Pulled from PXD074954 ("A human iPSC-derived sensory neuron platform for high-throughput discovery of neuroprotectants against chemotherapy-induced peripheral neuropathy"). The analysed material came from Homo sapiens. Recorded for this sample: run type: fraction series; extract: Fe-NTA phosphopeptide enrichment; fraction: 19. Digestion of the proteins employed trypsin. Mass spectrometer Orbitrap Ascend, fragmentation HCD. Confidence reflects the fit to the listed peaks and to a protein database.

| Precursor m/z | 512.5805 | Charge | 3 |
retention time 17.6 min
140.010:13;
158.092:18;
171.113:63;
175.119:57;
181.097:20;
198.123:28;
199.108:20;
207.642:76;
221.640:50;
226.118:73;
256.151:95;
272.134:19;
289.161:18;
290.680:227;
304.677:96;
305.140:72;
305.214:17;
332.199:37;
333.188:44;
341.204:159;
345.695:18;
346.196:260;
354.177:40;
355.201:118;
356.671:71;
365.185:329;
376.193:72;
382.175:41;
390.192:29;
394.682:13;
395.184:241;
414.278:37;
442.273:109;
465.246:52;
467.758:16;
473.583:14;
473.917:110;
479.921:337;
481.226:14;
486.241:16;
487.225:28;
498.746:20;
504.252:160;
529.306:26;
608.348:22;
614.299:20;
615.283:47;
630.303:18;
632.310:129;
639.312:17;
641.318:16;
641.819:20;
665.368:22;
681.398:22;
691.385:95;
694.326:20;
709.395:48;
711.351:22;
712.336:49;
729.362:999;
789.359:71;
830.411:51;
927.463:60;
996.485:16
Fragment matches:
y1 +R 175.119
y2 +N 289.161
y3 +S 376.193
y4 +Q 504.252
y5 +Q 632.310
y6 +P 729.362
y6++ 365.185
y7 +T 830.411
y8 +P 927.463
b1 +(tmtpro)-H 442.273
b1++ 221.640
b2++ +S(ph) 305.140
y1-NH3 158.092
y2-NH3 272.134
y4-H2O 486.241
y4-NH3 487.225
y5-H2O 614.299
y5-NH3 615.283
y6-H2O 711.351
y6-NH3 712.336
y6-NH3++ 356.671
y9-H3PO4 996.485
y9-H3PO4++ 498.746
b2-H3PO4++ 256.151
b3-H3PO4 608.348
b3-H3PO4++ 304.677
b4-H3PO4 709.395
b4-H2O 789.359
b4-H3PO4++ 355.201
b4-H2O++ 395.184
b6-H3PO4++ 467.758
a1 414.278
p-H3PO4+++ 479.921
int. PT-CO 171.113
int. PT-H2O 181.097
int. PQ-CO 198.123
int. PT 199.108
int. PQ 226.118
int. PQQ 354.177
int. PTPQQS 639.312
intact tag 305.214
Sequence: (tmtpro)-HS(ph)PTPQQSNR
How sure: 99%
Next best: nothing close
Formula: C54[13C]7H100N19[15N]2O23P; Precursor error: -1.1 ppm; Intensity explained: 74%; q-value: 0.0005; Species: Homo sapiens; Neutral mass: 1534.720 Da